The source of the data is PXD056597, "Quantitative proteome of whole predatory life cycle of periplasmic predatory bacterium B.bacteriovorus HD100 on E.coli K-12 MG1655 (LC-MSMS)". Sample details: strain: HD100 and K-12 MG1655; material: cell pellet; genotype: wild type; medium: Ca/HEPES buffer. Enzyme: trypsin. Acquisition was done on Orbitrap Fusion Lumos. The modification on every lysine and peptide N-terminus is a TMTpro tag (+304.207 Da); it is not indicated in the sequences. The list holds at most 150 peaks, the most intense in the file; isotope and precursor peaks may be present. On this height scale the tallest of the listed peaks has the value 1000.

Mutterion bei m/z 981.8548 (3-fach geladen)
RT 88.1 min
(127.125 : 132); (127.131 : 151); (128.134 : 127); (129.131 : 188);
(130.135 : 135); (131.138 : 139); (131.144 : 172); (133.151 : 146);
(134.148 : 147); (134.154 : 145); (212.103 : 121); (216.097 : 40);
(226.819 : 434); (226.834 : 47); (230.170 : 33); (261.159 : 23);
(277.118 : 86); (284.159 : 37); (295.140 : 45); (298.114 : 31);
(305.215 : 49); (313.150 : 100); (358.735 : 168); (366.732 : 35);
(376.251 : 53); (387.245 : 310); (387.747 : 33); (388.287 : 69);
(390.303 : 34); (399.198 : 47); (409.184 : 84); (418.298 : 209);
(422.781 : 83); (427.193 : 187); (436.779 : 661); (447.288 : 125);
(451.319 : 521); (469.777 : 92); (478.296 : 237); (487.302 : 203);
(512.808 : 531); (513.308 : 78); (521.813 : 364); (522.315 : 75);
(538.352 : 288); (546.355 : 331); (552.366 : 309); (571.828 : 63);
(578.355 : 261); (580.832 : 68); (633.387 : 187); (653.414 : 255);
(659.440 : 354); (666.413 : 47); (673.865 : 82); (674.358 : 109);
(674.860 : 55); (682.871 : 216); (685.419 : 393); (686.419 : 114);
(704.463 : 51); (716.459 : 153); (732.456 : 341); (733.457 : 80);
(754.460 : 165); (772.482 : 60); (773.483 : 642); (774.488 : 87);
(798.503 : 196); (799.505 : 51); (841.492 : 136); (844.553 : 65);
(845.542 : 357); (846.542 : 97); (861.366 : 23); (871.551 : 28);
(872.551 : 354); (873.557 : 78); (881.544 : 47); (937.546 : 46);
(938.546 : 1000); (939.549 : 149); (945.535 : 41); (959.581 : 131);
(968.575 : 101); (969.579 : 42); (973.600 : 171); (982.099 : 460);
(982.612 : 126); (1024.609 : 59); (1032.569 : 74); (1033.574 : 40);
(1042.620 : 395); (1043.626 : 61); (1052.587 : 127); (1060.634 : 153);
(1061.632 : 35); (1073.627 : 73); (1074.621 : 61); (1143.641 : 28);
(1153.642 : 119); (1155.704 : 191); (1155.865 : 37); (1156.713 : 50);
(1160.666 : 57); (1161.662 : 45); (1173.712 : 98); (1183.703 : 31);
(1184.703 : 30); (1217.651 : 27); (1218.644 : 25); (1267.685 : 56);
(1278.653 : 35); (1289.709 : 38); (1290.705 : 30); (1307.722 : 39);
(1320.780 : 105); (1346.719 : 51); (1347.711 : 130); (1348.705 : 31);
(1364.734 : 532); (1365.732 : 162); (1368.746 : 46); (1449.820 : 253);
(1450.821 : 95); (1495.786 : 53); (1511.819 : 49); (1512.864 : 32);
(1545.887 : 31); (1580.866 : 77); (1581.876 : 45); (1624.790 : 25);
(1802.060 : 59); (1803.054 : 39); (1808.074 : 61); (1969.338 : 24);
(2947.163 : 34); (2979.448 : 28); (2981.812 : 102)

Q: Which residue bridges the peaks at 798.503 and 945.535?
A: Delta = 147.032; match: methionine (M) with oxidation (residue mass 147.035).

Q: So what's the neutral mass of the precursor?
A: Computed: 2942.543 Da. Method: (m/z − 1.00728) × 3.

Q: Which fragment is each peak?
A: 451.319 is y1, 538.352 is y2, 685.419 is y3, 798.503 is y4, 945.535 is y5, 1032.569 is y6, 1217.651 is y8, 418.298 is b1, 633.387 is b3, 732.456 is b4, 845.542 is b5, 959.581 is b6, 1073.627 is b7, 1160.666 is b8, 1307.722 is b9, 1511.819 is b11, 881.544 is y5-CH4SO, 968.575 is y6-CH4SO, 1368.746 is y11-CH4SO, 1143.641 is b8-NH3, 1289.709 is b9-H2O, 1347.711 is b10-NH3, 390.303 is a1, 704.463 is a4, 216.097 is GGT internal, 409.184 is FGFG internal, 305.215 is whole tag, 127.125 is reporter ion, 127.131 is reporter ion, 128.134 is reporter ion, 129.131 is reporter ion, 130.135 is reporter ion, 131.138 is reporter ion, 131.144 is reporter ion, 133.151 is reporter ion, 134.148 is reporter ion, 134.154 is reporter ion, 686.419 is y3 iso1, 733.457 is b4 iso1, 799.505 is y4 iso1, 846.542 is b5 iso1, 969.579 is y6-CH4SO iso1, 1033.574 is y6 iso1, 1074.621 is b7 iso1, 1161.662 is b8 iso1, 1218.644 is y8 iso1, 1290.705 is b9-H2O iso1, 1348.705 is b10-NH3 iso1

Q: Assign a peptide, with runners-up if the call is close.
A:
* ITNVINNSFGFGGTNASM[Oxidation]IFSK (very high)

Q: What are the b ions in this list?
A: b1, b3, b4, b5, b6, b7, b8, b9 and b11.

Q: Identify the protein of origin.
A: 3-oxoacyl-[acyl-carrier-protein] synthase 2 (fabF, Q6MLJ9), residues 399 to 420.

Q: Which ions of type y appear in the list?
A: y1, y2, y3, y4, y5, y6 and y8.

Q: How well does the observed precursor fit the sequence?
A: Compared with the calculated m/z (981.8559), the error amounts to -1.1 ppm.